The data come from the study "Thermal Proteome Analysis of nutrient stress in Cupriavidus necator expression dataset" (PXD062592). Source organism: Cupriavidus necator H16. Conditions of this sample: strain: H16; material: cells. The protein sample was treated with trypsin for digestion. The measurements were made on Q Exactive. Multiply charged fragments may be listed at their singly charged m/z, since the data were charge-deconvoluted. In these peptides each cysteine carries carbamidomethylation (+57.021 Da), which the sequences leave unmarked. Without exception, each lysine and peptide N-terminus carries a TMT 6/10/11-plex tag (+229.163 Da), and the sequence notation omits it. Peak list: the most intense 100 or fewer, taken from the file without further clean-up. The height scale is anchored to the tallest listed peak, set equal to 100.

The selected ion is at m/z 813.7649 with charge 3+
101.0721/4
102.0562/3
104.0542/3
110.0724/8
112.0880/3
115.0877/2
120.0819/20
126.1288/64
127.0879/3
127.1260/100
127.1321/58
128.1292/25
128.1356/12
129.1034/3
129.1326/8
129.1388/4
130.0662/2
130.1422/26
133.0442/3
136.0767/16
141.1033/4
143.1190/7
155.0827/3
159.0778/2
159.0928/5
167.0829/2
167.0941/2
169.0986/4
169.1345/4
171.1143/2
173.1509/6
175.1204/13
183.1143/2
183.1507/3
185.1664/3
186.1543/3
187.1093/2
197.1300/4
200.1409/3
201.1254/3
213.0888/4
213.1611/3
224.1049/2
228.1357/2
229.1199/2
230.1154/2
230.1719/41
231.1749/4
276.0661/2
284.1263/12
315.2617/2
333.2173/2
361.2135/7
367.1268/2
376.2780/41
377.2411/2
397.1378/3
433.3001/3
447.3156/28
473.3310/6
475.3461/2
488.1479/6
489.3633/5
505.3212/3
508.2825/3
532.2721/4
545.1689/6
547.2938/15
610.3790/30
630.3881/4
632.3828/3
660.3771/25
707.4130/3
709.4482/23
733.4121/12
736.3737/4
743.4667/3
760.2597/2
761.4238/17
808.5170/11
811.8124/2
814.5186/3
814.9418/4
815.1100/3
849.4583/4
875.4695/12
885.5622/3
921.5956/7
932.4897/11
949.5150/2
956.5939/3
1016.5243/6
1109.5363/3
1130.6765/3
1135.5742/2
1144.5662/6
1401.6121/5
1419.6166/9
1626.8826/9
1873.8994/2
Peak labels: 376.2780: y1, 447.3156: y2, 610.3790: y3, 709.4482: y4, 808.5170: y5, 921.5956: y6, 361.2135: b1, 547.2938: b2, 660.3771: b3, 761.4238: b4, 875.4695: b5, 932.4897: b6, 1144.5662: b8, 1401.6121: b10-H2O, 333.2173: a1, 632.3828: a3, 127.0879: internal GP-CO, 155.0827: internal GP, 185.1664: internal VL-CO, 213.0888: internal PD, 213.1611: internal VL, 276.0661: internal DC, 488.1479: internal PDCD, 104.0542: imm M, 133.0442: imm C(cam), 136.0767: imm Y, 159.0928: imm W, 230.1719: whole tag, 126.1288: reporter, 127.1260: reporter, 127.1321: reporter, 128.1292: reporter, 128.1356: reporter, 129.1326: reporter, 129.1388: reporter, 130.1422: reporter, 231.1749: whole tag M+1
Matches:
1) MWITNGPDCDVLVVYAK - very strong
Molecular formula: C105[13C]8H177N23[15N]2O30S2; Theoretical neutral mass: 2438.2744 Da; Intensity explained: 71%; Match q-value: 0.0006